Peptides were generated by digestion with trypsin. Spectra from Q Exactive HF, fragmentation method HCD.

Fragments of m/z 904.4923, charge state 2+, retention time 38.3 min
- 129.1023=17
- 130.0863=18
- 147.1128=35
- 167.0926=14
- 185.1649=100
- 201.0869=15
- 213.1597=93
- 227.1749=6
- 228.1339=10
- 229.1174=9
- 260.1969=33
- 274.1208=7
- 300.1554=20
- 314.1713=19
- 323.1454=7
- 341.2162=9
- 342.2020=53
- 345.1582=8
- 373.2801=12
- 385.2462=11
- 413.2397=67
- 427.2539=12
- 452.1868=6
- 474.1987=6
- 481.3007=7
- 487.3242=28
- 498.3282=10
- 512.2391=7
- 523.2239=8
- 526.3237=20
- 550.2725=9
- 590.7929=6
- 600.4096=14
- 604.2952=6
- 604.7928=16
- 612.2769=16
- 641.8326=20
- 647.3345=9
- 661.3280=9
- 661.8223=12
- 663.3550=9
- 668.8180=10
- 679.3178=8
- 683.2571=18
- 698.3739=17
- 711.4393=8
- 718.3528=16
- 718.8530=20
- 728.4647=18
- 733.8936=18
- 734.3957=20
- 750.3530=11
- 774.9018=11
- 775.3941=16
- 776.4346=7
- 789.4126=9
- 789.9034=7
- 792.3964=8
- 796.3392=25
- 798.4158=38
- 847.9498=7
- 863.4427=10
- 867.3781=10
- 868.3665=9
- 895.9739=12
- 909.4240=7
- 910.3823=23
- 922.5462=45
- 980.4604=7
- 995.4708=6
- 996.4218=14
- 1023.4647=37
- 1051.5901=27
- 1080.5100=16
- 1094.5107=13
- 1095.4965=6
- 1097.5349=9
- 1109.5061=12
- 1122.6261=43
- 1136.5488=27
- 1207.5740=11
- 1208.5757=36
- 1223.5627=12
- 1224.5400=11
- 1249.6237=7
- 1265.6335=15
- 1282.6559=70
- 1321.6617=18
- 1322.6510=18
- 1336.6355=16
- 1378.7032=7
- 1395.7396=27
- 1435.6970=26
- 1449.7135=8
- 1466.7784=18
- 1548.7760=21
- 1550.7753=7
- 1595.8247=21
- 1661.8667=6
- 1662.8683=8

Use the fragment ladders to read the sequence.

The 2+ precursor ion, m/z 904.4923, has neutral mass 1806.970 Da.

Reading from the C-terminal end, the y series starts at water plus a proton (19.018):
y1 147.1128: +128.0950 = K
y2 260.1969: +113.0841 = L/I
y3 373.2801: +113.0832 = L/I
y4 487.3242: +114.0441 = N
y5 600.4096: +113.0854 = L/I
y6 728.4647: +128.0551 = Q
y7 922.5462: +194.0815 = H(+57.02)
y8 1051.5901: +129.0439 = E
y9 1122.6261: +71.0360 = A
y10 1282.6559: +160.0298 = C(+57.02)
y11 1395.7396: +113.0837 = L/I
y12 1466.7784: +71.0388 = A
y13 1595.8247: +129.0463 = E
Gap between the last y ion and the whole peptide (MH+): 212.15 = a gap (could be L/I + V, in either order)

Beginning at a proton (1.007), read the b ions from the N-terminus:
b2 213.1597: +212.1524 = a gap (could be L/I + V, in either order)
b3 342.2020: +129.0423 = E
b4 413.2397: +71.0377 = A
b5 526.3237: +113.0840 = L/I
b? 1080.5100: +554.1863 = a gap, not read here
b? 1208.5757: +128.0657 = Q
b? 1321.6617: +113.0860 = L/I
b? 1435.6970: +114.0353 = N
b? 1548.7760: +113.0790 = L/I
b? 1661.8667: +113.0907 = L/I
From the final b ion to the whole peptide (MH+ minus water): 128.10 = K

The steps fix (212.1524 Da)EALC(cam)AEH(cam)QLNLLK, where a mass stands for residues that they leave open. L = Leu or Ile.

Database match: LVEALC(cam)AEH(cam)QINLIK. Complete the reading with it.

LV weighs 212.152, for the gap of 212.1524.
Whole peptide: calculated 1806.966 Da, measured 1806.970.

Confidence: high, 90%
Fragment assignments:
  185.1649 a2
  213.1597 b2
  1282.6559 y10
  413.2397 b4
  342.2020 b3
  922.5462 y7
  1122.6261 y9
  798.4158 y13^2
  1208.5757 b10
  147.1128 y1
  260.1969 y2
  487.3242 y4
  1051.5901 y8
  1395.7396 y11
  1435.6970 b12
  1548.7760 b13
  1595.8247 y13
  718.8530 b12^2 13C
  526.3237 b5
  734.3957 y12^2 13C
  641.8326 y10^2
  300.1554 internal VEA
  314.1713 internal EAL
  733.8936 y12^2
  1466.7784 y12
  728.4647 y6
  130.0863 y1-NH3
  1321.6617 b11
  129.1023 y1-H2O
  698.3739 y11^2
  604.7928 b10^2
  718.3528 b12^2
  1080.5100 b9
  1265.6335 y10-NH3
  201.0869 internal EA
  600.4096 y5
  373.2801 y3
  895.9739 p-NH3^2
  385.2462 a4
  774.9018 b13^2
  498.3282 a5
  228.1339 internal IN
  550.2725 internal H(cam)QIN
  789.4126 y13-H2O^2
  661.3280 b11^2
  341.2162 internal INL
  229.1174 internal VE
  711.4393 y6-NH3
  345.1582 internal ALC(cam)
  523.2239 internal AEH(cam)Q
  1662.8683 b14 13C
  1378.7032 y11-NH3
  323.1454 internal H(cam)Q
  847.9498 y14^2
  274.1208 internal LC(cam)
  789.9034 y13-NH3^2
  474.1987 internal EALC(cam)
  452.1868 internal EH(cam)Q
  227.1749 internal LI
  1661.8667 b14